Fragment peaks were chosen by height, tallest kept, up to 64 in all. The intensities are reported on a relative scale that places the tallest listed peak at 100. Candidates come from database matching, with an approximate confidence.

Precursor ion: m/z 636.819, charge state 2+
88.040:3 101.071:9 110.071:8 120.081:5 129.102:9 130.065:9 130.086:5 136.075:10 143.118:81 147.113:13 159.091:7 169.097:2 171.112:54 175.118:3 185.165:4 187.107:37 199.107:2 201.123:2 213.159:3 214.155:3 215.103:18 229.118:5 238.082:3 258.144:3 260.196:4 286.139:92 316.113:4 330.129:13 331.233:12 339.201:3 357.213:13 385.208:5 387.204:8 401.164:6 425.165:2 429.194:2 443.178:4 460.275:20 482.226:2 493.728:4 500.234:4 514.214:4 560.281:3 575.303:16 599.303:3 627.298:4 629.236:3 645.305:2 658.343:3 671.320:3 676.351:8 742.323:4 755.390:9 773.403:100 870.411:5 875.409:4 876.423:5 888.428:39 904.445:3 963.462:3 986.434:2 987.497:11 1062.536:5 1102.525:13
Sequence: GLDVDPTN(deam)EALK - secure
Mods: deamidation on N8 | Formula: C54H89N13O22 | Monoisotopic mass: 1271.6245 Da | Matched intensity: 84% | Measured neutral mass: 1271.623 Da | Residues the ladder does not order: G1-L2
Ions assigned: imm D (88.040), y1-H2O (129.102), y1-NH3 (130.086), a2 (143.118), y1 (147.113), b2 (171.112), internal DV-CO (187.107), internal PT (199.107), internal LD-CO (201.123), internal DV (215.103), internal LD (229.118), a3 (258.144), y2 (260.196), b3 (286.139), internal N(deam)EA (316.113), internal DVD (330.129), y3 (331.233), a4 (357.213), b4 (385.208), y7++ (387.204), internal N(deam)EAL (429.194), internal PTN(deam)E (443.178), y4 (460.275), b5-H2O (482.226), b5 (500.234), internal PTN(deam)EA (514.214), y5 (575.303), y11-H2O++ (599.303), internal PTN(deam)EAL (627.298), y6-H2O (658.343), y6 (676.351), y7-H2O (755.390), y7 (773.403), y8-H2O (870.411), y8 (888.428), y9 (987.497), y10 (1102.525)

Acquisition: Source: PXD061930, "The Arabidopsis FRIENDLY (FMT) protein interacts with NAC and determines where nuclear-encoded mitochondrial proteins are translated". Species of origin: Arabidopsis thaliana. Experimental condition: material: seedlings; time: 8 days growth, 6 h biotin labelling; medium: liquid medium; extract: streptavidin-purified biotinylated proteins, on-bead trypsin digest. Peptides were produced with trypsin as the protease. Acquisition was done on Q Exactive Plus.